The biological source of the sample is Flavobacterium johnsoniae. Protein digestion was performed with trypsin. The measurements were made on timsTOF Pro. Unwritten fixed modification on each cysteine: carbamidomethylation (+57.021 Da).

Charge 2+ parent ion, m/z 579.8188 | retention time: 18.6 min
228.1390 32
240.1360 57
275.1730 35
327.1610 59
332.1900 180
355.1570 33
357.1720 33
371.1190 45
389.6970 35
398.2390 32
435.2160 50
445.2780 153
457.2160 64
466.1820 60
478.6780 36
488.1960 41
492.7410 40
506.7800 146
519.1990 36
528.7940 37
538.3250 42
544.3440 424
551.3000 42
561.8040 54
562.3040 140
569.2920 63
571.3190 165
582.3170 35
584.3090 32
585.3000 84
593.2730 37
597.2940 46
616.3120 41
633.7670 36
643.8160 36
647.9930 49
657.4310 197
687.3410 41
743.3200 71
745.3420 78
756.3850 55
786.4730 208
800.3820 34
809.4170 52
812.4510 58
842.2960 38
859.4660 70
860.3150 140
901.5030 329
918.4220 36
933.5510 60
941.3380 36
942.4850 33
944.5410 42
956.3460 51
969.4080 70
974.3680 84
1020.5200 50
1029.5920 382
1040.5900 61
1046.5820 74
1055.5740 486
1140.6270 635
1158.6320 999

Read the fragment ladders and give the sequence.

Precursor m/z 579.8188 at 2+ works out to 1157.623 Da neutral mass.

y series, read from the C-terminus, starting from water plus a proton (19.018):
y 332.1900: +313.1722 = a gap that this step does not resolve
y 445.2780: +113.0880 = L/I
y 544.3440: +99.0660 = V
y 657.4310: +113.0870 = L/I
y 786.4730: +129.0420 = E
y 901.5030: +115.0300 = D
y 1029.5920: +128.0890 = K
Last y ion to whole peptide (MH+): 129.04 = E

Together the steps give EKDELVL(313.1722 Da), with each open stretch written as its mass. L is written for L/I.

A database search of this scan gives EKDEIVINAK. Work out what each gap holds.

313.1722 Da is NAK, whose residues add up to 313.175.
Total: 1157.629 Da calculated, 1157.623 Da from the precursor.

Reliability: 99%
Peak assignments: 240.1360 b2-H2O; 332.1900 y3; 355.1570 b3-H2O; 398.2390 VINA internal; 445.2780 y4; 506.7800 y9-NH3++; 544.3440 y5; 571.3190 precursor-NH3++; 597.2940 b5-H2O; 657.4310 y6; 786.4730 y7; 901.5030 y8; 1029.5920 y9; 1158.6320 precursor